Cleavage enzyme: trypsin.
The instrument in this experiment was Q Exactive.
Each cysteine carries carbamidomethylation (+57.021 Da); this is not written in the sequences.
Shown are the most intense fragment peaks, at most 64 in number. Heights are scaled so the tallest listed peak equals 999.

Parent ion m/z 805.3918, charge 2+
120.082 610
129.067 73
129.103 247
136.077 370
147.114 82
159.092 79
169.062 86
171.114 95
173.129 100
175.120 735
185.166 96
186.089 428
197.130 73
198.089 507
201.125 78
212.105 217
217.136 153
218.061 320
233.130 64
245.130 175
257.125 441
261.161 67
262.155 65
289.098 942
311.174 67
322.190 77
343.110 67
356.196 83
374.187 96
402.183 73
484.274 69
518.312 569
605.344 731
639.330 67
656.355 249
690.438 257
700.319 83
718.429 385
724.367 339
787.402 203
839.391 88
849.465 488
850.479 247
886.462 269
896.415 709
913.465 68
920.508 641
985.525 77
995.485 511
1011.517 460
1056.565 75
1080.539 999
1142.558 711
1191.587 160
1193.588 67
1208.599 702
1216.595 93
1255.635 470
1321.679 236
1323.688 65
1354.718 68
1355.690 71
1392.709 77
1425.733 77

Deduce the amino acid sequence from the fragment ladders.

The precursor sits at m/z 805.3918 with charge 2+, so the neutral mass is 1608.769 Da.

y ladder as read from the C-terminus, with water plus a proton (19.018) as the base:
y1 175.120: +156.102 = R
y2 322.190: +147.070 = F
y4 518.312: +196.122 = a mass that would fit P + V
y5 605.344: +87.032 = S
y6 718.429: +113.085 = L/I
y7 849.465: +131.036 = M
y8 920.508: +71.043 = A
y9 1080.539: +160.031 = C(+57.02)
y10 1208.599: +128.060 = Q
y11 1321.679: +113.080 = L/I
y12 1392.709: +71.030 = A
Remainder from the last y ion to MH+: 217.07 = a mass that would fit C(+57.02) + G

Start at 1.007 (a proton) and follow the b series from the N-terminus:
b2 218.061: +217.054 = a mass that would fit C(+57.02) + G
b3 289.098: +71.037 = A
b4 402.183: +113.085 = L/I

These steps get as far as [217.054 Da]ALQCAMLS[196.122 Da]FR, leaving the gaps open. L stands for leucine or isoleucine, which have the same mass.

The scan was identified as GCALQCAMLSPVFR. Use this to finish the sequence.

Gap 217.054 -> GC[Carbamidomethyl] (217.052)
Gap 196.122 -> PV (196.121)
Whole peptide: calculated 1608.757 Da, measured 1608.769.

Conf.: firm
Peaks accounted for: 1080.54 [y9] | 289.10 [b3] | 175.12 [y1] | 605.34 [y5] | 1208.60 [y10] | 920.51 [y8] | 120.08 [F immonium] | 518.31 [y4] | 849.47 [y7] | 718.43 [y6] | 218.06 [b2] | 1321.68 [y11] | 173.13 [internal LS-CO] | 374.19 [a4] | 201.13 [internal LS] | 322.19 [y2] | 1392.71 [y12] | 402.18 [b4] | 197.13 [internal PV]